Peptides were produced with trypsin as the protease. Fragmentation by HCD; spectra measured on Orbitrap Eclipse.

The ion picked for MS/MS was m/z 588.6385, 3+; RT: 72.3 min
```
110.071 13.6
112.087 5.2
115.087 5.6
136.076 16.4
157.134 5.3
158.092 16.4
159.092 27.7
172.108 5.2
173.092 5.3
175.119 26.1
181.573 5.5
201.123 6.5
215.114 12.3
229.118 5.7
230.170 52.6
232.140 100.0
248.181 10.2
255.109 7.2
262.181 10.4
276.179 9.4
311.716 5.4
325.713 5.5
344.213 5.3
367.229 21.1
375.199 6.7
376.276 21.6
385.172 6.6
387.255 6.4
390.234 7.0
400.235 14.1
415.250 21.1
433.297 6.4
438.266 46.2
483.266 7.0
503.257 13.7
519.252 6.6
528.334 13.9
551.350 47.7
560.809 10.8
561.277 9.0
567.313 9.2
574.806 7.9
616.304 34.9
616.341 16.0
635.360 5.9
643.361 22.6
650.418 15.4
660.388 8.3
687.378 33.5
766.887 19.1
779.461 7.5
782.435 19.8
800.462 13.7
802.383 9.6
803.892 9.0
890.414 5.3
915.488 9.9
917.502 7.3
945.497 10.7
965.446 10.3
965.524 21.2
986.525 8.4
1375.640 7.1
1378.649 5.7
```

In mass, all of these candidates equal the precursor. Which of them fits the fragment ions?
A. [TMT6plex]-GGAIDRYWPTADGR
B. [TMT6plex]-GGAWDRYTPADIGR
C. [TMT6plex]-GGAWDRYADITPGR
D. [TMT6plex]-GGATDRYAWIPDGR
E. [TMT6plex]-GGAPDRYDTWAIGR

The answer is A, [TMT6plex]-GGAIDRYWPTADGR. Matches (b and y ions) = 14 for A, 5 for B, 5 for C, 5 for D and 5 for E.

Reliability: 99%
Interpreted peaks: 112.09 = imm. R-NH3; 136.08 = imm. Y; 158.09 = y1-NH3; 159.09 = imm. W; 173.09 = internal-TA; 175.12 = y1; 201.12 = internal-ID-CO; 215.11 = y2-NH3; 229.12 = internal-ID; 230.17 = intact tag; 232.14 = y2; 344.21 = b2; 385.17 = internal-PTAD; 387.26 = a3; 400.24 = b6(2+); 415.25 = b3; 519.25 = y5; 528.33 = b4; 561.28 = y9(2+); 574.81 = b8(2+); 616.30 = y6; 643.36 = b5; 766.89 = b12(2+); 782.44 = b6-NH3; 802.38 = y7; 945.50 = b7-NH3; 965.45 = y8
Probable co-eluting peptide: [TMT6plex]-HALVEADIAIQAER (3+), giving 375.20 = y3; 438.27 = b2; 503.26 = y4; 551.35 = b3; 616.34 = y5; 650.42 = b4; 687.38 = y6; 779.46 = b5; 800.46 = y7; 915.49 = y8; 965.52 = b7; 986.53 = y9